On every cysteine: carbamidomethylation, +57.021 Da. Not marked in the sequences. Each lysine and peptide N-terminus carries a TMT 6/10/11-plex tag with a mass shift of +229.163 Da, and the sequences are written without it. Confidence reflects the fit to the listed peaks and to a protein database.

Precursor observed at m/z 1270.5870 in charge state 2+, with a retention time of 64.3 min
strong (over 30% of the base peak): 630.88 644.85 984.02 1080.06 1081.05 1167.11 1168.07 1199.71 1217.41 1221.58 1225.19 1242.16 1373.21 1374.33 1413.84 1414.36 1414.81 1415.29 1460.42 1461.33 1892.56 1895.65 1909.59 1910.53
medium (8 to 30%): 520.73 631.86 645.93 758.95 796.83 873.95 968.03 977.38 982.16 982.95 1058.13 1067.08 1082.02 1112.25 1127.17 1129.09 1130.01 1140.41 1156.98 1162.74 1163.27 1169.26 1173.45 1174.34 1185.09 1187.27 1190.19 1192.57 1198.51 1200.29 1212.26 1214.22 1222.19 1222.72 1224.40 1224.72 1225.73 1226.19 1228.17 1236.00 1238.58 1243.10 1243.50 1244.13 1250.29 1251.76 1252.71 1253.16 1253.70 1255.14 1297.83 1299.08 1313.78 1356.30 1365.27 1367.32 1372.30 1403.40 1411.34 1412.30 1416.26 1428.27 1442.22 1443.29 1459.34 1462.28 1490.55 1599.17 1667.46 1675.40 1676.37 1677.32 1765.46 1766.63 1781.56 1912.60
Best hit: TGAGDQGGGQALMSPGSCLEDFR [toss-up]
Labelled peaks: 982.95 (y8+), 1080.06 (y9+), 1167.11 (y10+), 1411.34 (y12+), 1667.46 (y15+), 1781.56 (y17+), 1909.59 (y18+), 630.88 (b5+), 758.95 (b6+), 1058.13 (b10+), 1129.09 (b11+), 1242.16 (b12+), 1373.21 (b13+), 1460.42 (b14+), 1112.25 (b11-NH3+), 1224.40 (b12-H2O+), 1356.30 (b13-NH3+), 1443.29 (b14-NH3+), 631.86 (b5+ M+1), 1081.05 (y9+ M+1), 1168.07 (y10+ M+1), 1243.10 (b12+ M+1), 1910.53 (y18+ M+1)

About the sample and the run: The analysed material came from Homo sapiens. The sample: material: lens capsule; fraction: 21% acetonitrile elution step. The digestion used trypsin. Tandem mass spectra were obtained on Orbitrap Fusion by means of CID fragmentation. MS2 resolution: low (0.5 m/z tolerance).